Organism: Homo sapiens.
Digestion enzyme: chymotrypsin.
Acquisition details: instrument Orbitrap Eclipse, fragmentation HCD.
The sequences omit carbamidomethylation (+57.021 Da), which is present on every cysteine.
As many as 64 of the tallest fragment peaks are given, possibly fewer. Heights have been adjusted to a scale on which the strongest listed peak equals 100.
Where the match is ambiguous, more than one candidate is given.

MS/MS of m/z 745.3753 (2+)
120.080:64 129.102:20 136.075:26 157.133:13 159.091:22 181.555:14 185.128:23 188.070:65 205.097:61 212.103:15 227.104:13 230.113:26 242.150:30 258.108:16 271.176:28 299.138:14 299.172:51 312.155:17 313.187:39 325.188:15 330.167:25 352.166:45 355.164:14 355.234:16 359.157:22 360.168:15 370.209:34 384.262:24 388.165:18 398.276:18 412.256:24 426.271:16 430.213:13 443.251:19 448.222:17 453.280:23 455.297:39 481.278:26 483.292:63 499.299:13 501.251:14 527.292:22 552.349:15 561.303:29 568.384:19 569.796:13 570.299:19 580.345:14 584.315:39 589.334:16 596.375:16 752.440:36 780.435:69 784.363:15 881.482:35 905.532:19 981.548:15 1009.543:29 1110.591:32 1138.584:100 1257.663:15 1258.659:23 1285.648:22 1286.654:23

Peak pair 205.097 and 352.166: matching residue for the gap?
The gap is 147.069, which matches phenylalanine (F), residue mass 147.068.

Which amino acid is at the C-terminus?
Tryptophan [W].

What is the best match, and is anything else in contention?
REQLGPVTQEFW (prob. 99%)

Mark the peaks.
120.080 (Imm-F); 159.091 (Imm-W); 205.097 (y1); 299.172 (internal-QLG); 352.166 (y2); 359.157 (internal-TQE); 499.299 (a4); 527.292 (b4); 569.796 (b10 2+); 584.315 (b5); 752.440 (a7); 780.435 (b7); 881.482 (b8); 981.548 (a9); 1009.543 (b9); 1110.591 (a10); 1138.584 (b10); 1257.663 (a11); 1285.648 (b11); 1286.654 (b11 13C)

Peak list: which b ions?
b4, b5, b7, b8, b9, b10 and b11.